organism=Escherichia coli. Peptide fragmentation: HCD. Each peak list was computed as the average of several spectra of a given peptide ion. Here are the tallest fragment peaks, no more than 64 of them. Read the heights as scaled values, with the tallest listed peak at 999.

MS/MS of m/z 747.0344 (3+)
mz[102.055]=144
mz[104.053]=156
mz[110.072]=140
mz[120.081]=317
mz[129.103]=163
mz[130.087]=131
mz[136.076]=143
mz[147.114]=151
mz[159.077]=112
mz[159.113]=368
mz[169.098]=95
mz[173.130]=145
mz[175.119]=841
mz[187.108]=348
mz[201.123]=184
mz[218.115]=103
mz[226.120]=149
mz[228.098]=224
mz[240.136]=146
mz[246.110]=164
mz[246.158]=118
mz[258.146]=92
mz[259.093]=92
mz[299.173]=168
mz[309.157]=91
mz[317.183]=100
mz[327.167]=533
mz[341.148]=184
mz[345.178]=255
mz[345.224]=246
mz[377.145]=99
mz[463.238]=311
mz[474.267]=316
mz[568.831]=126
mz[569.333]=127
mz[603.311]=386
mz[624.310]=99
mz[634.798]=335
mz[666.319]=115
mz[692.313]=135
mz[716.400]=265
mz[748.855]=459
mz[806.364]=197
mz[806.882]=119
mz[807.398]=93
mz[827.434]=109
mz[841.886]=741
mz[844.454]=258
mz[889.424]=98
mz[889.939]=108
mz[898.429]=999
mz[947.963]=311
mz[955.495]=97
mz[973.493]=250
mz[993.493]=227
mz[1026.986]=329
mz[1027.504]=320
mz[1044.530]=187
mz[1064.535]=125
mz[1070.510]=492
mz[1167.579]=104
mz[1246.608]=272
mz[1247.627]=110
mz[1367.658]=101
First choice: VSGTVLADIDAMAEQIEEVAR, carrying a sodium ion in place of a proton (+21.982 Da) at an undetermined site, probability 99%
Protein's organism: Escherichia coli
Identified fragments: {"y1 +R": 175.119, "y2 +A": 246.158, "y3 +V": 345.224, "y4 +E": 474.267, "y5 +E": 603.311, "y6 +I": 716.400, "y7 +Q": 844.454, "y8 +E": 973.493, "y9 +A": 1044.530, "y11 +AM": 1246.608, "y12^2 +D[+21.9819]": 692.313, "y13^2 +I": 748.855, "y14^2 +D": 806.364, "y15^2 +A": 841.886, "y16^2 +L": 898.429, "y17^2 +V": 947.963, "y19^2 +GT": 1026.986, "y20^2 +S": 1070.510, "b2 +VS": 187.108, "b4 +GT": 345.178, "b10": 993.493, "b11 +A": 1064.535, "y7-NH3": 827.434, "y8-H2O": 955.495, "y9-NH3": 1027.504, "y16-H2O^2": 889.424, "b2-H2O": 169.098, "b3-H2O": 226.120, "b4-H2O": 327.167, "a2": 159.113, "a4": 317.183, "internal-GT": 159.077, "internal-TV-CO": 173.130, "internal-TV": 201.123, "internal-SGT-H2O": 228.098, "internal-GTV-H2O": 240.136, "internal-SGT": 246.110, "internal-GTV": 258.146, "internal-EE": 259.093, "immonium E": 102.055, "immonium M": 104.053, "y16-H2O^2 isotope": 889.939, "y11 isotope": 1247.627}